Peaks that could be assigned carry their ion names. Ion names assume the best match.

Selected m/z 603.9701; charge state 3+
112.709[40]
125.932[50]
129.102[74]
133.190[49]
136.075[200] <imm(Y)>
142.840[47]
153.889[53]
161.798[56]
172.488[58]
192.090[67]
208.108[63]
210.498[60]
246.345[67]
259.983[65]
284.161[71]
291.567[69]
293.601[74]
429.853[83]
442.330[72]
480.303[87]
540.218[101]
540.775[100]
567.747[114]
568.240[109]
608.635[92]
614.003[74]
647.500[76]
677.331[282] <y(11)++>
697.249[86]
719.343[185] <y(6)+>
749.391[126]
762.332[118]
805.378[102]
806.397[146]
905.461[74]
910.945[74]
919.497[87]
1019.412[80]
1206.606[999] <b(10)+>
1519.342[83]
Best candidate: EDVIETIKYDGTDRR (tentative)
Neutral mass: 1808.888 Da

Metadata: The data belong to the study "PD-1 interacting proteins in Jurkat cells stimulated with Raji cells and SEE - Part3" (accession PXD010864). Source species: Homo sapiens. The sample: strain: Jurkat T cells with Raji B cells; material: cell lysate; extract: Strep-Tactin affinity purification of PD-1 complexes. The sample was digested using trypsin. Spectra from Orbitrap Fusion Lumos. Processing: isotope clusters collapsed and converted to charge 1; other peaks left as measured.